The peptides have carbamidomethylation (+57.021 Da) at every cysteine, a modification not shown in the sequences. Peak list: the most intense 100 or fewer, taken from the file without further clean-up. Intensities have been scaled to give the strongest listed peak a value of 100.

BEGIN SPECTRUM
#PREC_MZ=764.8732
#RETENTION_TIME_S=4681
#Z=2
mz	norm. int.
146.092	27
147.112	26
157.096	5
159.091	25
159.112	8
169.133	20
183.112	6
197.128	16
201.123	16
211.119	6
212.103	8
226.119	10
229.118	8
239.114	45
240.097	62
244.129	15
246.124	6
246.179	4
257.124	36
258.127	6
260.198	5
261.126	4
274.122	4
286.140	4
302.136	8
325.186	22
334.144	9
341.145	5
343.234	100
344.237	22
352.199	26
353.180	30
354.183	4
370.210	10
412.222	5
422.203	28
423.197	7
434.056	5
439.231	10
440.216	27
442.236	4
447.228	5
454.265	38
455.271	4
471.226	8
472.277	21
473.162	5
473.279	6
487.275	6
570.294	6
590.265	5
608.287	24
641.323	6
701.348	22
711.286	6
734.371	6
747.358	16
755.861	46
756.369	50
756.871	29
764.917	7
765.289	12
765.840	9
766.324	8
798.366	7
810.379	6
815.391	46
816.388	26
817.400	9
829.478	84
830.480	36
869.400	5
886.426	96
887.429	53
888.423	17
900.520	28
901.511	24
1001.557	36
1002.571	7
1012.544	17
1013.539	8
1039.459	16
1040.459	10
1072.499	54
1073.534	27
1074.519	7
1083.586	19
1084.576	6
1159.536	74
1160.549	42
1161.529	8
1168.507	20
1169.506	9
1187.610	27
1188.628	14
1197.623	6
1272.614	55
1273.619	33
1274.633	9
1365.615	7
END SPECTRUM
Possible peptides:
#1 QQLSWANNDEPVK: almost certain, 99%
Formula: C66H101N19O23
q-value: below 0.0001
Precursor neutral mass: 1527.732 Da
Fragment matches:
ion	m/z
y1	147.112
W immonium	159.091
internal PV-CO	169.133
internal LS-H2O	183.112
internal PV	197.128
internal LS	201.123
b2-H2O	239.114
b2-NH3	240.097
y2	246.179
b2	257.124
b2 isotope	258.127
y3	343.234
y3 isotope	344.237
b3-H2O	352.199
b3-NH3	353.180
b3-NH3 isotope	354.183
b3	370.210
b4-H2O	439.231
b4-NH3	440.216
y4-H2O	454.265
y4-H2O isotope	455.271
y4	472.277
internal NNDE	473.162
y4 isotope	473.279
y6	701.348
precursor-H2O(2+)	755.861
precursor-NH3(2+)	756.369
precursor-NH3(2+) isotope	756.871
y7-NH3	798.366
b7-H2O	810.379
y7	815.391
y7 isotope	816.388
y8-NH3	869.400
y8	886.426
y8 isotope	887.429
b9-H2O	1039.459
b9-H2O isotope	1040.459
y9	1072.499
y10	1159.536
y10 isotope	1160.549
b10-H2O	1168.507
b10-H2O isotope	1169.506
y11	1272.614
y11 isotope	1273.619
y11 2nd isotope	1274.633
b12-NH3	1365.615

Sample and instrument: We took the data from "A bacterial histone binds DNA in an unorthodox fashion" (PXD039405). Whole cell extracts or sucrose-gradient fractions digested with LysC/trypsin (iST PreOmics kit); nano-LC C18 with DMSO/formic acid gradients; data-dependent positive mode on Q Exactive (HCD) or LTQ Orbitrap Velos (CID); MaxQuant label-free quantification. Sample details: organism: Bdellovibrio bacteriovorus; material: cells; extract: whole cell extract; method: Q Exactive, HCD, 120 min gradient. Proteolysis: trypsin. How were the ions fragmented? By HCD.